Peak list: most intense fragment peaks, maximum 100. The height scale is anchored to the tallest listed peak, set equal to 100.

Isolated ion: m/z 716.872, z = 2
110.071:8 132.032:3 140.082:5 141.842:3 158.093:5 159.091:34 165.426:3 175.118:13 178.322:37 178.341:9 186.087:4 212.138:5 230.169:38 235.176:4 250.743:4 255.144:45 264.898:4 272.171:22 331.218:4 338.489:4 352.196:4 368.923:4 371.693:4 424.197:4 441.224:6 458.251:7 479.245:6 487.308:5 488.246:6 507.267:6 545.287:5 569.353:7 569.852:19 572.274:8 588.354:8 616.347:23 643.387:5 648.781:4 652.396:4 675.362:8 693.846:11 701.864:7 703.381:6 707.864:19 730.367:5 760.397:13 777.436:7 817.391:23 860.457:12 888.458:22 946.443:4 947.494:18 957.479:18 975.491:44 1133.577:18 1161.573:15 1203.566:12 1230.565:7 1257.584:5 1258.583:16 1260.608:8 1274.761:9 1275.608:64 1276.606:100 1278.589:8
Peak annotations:
ion	m/z
y1	175.118
y2	272.171
y3	458.251
y4	545.287
y6	730.367
y7	817.391
y8	946.443
b2	487.308
b3	616.347
b4	703.381
b5	760.397
b6	888.458
b7	975.491
b7(2+)	488.246
b8	1161.573
y1-17	158.093
y2-17	255.144
y3-17	441.224
b5-18(2+)	371.693
b7-18	957.479
b7-18(2+)	479.245
b8-18(2+)	572.274
a3	588.354
a7	947.494
a8	1133.577
prec-18(2+)	707.864
internal GQ	186.087
W immonium	159.091
intact tag	230.169
ID: [TMT6plex]-K[Lactyl]GESGQSWPR - moderate, 75%

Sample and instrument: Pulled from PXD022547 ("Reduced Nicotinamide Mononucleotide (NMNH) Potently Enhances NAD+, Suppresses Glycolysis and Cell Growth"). The material is from Homo sapiens. The sample: material: cultured cells. The peptides come from proteins digested with trypsin. Instrument used: Orbitrap Fusion Lumos. Fragmentation used: HCD.